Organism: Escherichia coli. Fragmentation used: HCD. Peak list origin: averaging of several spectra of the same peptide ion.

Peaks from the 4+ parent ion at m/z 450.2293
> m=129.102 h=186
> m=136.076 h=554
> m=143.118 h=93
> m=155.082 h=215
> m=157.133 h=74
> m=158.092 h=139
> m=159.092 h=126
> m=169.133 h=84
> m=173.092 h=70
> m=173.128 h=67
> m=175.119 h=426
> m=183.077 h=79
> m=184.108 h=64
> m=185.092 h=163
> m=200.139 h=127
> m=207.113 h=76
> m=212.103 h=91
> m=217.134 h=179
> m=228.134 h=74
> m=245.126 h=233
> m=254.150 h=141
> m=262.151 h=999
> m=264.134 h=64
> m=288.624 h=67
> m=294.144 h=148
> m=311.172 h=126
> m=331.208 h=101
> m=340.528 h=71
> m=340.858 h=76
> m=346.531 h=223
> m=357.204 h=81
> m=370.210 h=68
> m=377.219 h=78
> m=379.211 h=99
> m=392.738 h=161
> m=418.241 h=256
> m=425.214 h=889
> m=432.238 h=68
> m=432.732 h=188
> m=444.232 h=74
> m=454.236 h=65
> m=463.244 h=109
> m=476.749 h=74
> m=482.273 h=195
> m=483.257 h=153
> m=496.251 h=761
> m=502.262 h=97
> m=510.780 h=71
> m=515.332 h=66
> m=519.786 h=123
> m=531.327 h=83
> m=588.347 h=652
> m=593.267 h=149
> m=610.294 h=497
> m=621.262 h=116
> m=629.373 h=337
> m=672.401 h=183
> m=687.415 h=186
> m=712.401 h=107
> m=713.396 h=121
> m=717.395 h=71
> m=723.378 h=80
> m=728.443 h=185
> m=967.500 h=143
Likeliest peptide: QAVTM(+57.02)DKPFLNAYSR
Match confidence: toss-up
Close rivals: (+57.02)-QAVTMDKPFLNAYSR, long shot; QAVTMDK(+57.02)PFLNAYSR, long shot; QAVTMD(+57.02)KPFLNAYSR, long shot
Localization is not certain.
Species: Escherichia coli
Fragment assignments (top candidate): 136.076 is imm Y, 158.092 is y1-NH3, 175.119 is y1, 183.077 is b2-NH3, 200.139 is internal LN-CO, 228.134 is internal LN, 245.126 is y2-NH3, 262.151 is y2, 425.214 is y3, 496.251 is y4, 593.267 is y5-NH3, 610.294 is y5, 723.378 is y6, 967.500 is y8